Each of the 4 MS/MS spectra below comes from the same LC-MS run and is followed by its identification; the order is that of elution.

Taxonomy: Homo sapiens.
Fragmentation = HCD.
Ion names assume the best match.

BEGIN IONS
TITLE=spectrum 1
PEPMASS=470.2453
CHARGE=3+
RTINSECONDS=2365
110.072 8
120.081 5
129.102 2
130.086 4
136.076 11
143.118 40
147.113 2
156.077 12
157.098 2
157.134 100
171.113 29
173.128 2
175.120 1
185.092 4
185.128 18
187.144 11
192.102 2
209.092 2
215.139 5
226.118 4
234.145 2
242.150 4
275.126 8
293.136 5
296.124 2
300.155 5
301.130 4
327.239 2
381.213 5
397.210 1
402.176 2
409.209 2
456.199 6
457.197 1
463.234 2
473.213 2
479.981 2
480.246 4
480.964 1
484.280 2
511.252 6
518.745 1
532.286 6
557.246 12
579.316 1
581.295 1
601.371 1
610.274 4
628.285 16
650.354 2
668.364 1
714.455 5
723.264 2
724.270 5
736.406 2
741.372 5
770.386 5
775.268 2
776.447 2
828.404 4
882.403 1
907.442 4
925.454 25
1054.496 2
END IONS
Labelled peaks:
157.134	a_2
143.118	IG-28 internal
171.113	IG internal
925.454	y_8
185.128	b_2
628.285	y_5
557.246	y_4
156.077	y_1
136.076	immonium Y
110.072	immonium H
275.126	y_2-18
456.199	y_3
300.155	GIE internal
293.136	y_2
741.372	y_6
242.150	b_3
828.404	y_7
610.274	y_5-18
301.130	YH internal
185.092	PS internal
907.442	y_8-18
157.098	PS-28 internal
1054.496	y_9
473.213	ATYH internal
463.234	y_8(2+)
650.354	b_7-18
402.176	TYH internal
484.280	b_5
668.364	b_7
518.745	y_9-18(2+)
397.210	GIEP internal
Possible sequences:
#1 AIGIEPSLATYHH	firm

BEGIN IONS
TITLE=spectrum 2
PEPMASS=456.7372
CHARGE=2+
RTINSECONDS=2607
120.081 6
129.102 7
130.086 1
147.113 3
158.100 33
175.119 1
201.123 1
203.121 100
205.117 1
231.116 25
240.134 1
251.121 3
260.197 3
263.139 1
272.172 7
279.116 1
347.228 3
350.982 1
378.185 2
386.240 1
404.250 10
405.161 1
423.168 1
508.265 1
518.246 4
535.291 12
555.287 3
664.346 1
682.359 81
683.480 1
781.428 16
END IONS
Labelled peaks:
203.121	a_2
682.359	y_6
231.116	b_2
781.428	y_7
535.291	y_5
404.250	y_4
129.102	y_1-18
120.081	immonium F
147.113	y_1
260.197	y_2
251.121	FM-28 internal
347.228	y_3
378.185	b_3
664.346	y_6-18
386.240	y_4-18
423.168	FMGS internal
279.116	FM internal
201.123	SL internal
130.086	y_1-17
Possible sequences:
#1 MVFMGSLK	firm

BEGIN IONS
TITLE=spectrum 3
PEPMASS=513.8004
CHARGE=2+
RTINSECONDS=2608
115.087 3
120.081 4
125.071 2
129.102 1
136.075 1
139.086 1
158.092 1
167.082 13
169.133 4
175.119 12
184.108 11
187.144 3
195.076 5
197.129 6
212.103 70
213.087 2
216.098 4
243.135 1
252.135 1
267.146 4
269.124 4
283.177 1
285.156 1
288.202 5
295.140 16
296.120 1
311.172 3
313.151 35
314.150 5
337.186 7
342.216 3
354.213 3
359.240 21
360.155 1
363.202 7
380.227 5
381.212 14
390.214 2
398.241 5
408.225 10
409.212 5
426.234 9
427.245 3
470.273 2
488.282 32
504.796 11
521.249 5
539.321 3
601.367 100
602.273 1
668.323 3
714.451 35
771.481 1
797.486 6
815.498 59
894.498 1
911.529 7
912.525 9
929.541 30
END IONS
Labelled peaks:
601.367	y_5
212.103	b_2
815.498	y_7
714.451	y_6
313.151	b_3
488.282	y_4
929.541	y_8
359.240	y_3
295.140	b_3-18
175.119	y_1
184.108	a_2
504.796	p-18(2+)
408.225	b_4-18
426.234	b_4
911.529	y_8-18
797.486	y_7-18
288.202	y_2
409.212	b_4-17
398.241	a_4
195.076	b_2-17
216.098	NT internal
539.321	b_5
342.216	y_3-17
470.273	y_4-18
285.156	a_3
243.135	IE internal
158.092	y_1-17
Possible sequences:
#1 PNTIIEALR	firm

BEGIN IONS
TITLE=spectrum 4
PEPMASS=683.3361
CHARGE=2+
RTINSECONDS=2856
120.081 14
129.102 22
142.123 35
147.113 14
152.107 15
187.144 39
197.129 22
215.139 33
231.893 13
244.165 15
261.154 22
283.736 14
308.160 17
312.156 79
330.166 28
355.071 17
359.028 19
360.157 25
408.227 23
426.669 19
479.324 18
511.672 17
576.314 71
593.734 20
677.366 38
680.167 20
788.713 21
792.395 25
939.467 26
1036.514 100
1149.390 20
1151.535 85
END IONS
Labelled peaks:
1036.514	y_9
1151.535	y_10
312.156	b_3-18
576.314	y_5
187.144	a_2
677.366	y_6
215.139	b_2
330.166	b_3
939.467	y_8
360.157	DPF internal
792.395	y_7
408.227	y_3
129.102	y_1-18
197.129	b_2-18
261.154	y_2
147.113	y_1
120.081	immonium F
Possible sequences:
#1 LTDPFDTPAFNK	firm